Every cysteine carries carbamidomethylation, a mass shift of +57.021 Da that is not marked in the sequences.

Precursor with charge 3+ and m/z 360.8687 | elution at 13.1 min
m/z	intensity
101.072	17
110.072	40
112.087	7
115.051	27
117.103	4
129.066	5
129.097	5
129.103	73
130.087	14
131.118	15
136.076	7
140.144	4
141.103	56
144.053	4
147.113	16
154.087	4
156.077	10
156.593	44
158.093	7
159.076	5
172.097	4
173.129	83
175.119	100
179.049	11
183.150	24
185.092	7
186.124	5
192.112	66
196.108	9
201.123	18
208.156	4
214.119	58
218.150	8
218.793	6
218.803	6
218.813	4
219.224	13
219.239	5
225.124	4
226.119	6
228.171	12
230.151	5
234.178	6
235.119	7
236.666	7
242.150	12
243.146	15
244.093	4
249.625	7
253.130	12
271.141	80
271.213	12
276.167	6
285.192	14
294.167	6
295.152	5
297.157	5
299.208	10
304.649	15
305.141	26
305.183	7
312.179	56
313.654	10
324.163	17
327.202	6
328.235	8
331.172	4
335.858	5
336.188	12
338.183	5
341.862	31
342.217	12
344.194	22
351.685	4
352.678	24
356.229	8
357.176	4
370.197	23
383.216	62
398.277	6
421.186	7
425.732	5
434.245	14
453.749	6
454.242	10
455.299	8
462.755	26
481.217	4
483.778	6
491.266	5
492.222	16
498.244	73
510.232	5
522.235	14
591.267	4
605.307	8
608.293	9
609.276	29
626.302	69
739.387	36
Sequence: VK(gg)IQDAHR (99%)
PTMs: a diglycine remnant of ubiquitin on K2; Molecular formula: C45H77N17O14; Calculated monoisotopic mass: 1079.5836 Da; Precursor mass error: +0.6 ppm; Intensity explained: 44%; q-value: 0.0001; Protein match: WD repeat-containing protein 1 (WDR1, O75083); Measured neutral mass: 1079.584 Da; Order taken from the database: none
Fragment assignments: {"y1": 175.119, "y2": 312.179, "y2 2+": 156.593, "y3": 383.216, "y3 2+": 192.112, "y4": 498.244, "y4 2+": 249.625, "y5": 626.302, "y5 2+": 313.654, "y6": 739.387, "y6 2+": 370.197, "y7 2+": 491.266, "b2": 342.217, "b3": 455.299, "b7 2+": 453.749, "y1-NH3": 158.093, "y2-H2O": 294.167, "y2-NH3": 295.152, "y4-NH3": 481.217, "y5-H2O": 608.293, "y5-NH3": 609.276, "y5-H2O 2+": 304.649, "y5-NH3 2+": 305.141, "internal IQ": 242.150, "internal QD": 244.093, "internal K(gg)I-CO": 328.235, "internal K(gg)I": 356.229, "internal IQD": 357.176, "immonium Q": 101.072, "immonium H": 110.072, "immonium R-NH3": 112.087}

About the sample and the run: Organism(s): Homo sapiens. The study develops a data-independent acquisition workflow for antibody-enriched diGly (ubiquitin remnant) peptides and applies it to TNF signaling and the circadian ubiquitinome in human cell lines. Experimental condition: strain: U2OS; material: cells; treatment: MG132 (proteasome inhibitor); dose: 10 µM; time: 4 h; medium: DMEM with 10% fetal bovine serum; extract: diGly (K-ε-GG) antibody enrichment; fraction: pool P2. Digestion protease: trypsin. Spectra were recorded on Q Exactive using HCD fragmentation.